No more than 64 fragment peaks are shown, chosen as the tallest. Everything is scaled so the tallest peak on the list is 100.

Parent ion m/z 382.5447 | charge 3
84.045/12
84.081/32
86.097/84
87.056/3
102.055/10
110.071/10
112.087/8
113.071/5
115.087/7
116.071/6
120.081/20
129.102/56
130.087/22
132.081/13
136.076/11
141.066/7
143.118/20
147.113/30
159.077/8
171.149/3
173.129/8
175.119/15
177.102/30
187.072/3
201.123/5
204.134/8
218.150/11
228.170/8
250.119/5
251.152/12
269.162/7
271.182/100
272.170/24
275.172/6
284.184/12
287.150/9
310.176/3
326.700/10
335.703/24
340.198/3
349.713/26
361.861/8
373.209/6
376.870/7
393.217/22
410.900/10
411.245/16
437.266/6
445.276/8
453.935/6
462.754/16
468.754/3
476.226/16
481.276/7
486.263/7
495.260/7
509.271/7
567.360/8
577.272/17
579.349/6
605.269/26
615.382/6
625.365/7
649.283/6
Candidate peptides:
#1 (cam)-FRDEIRPR	weak
#2 FRD(cam)EIRPR	very weak
Matched peaks (first sequence):
175.119 → y1
272.170 → y2
271.182 → y4++
335.703 → y5++
393.217 → y6++
476.226 → b3
605.269 → b4
411.245 → y3-NH3
326.700 → y5-H2O++
462.754 → y7-NH3++
177.102 → a1
577.272 → a4
376.870 → p-NH3+++
84.045 → imm(E-H2O)
86.097 → imm(L/I)
102.055 → imm(E)
112.087 → imm(R-NH3)
120.081 → imm(F)

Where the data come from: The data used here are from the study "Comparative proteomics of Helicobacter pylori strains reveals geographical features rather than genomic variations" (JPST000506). Conditions of this sample: organism: Helicobacter pylori. Digestion: trypsin.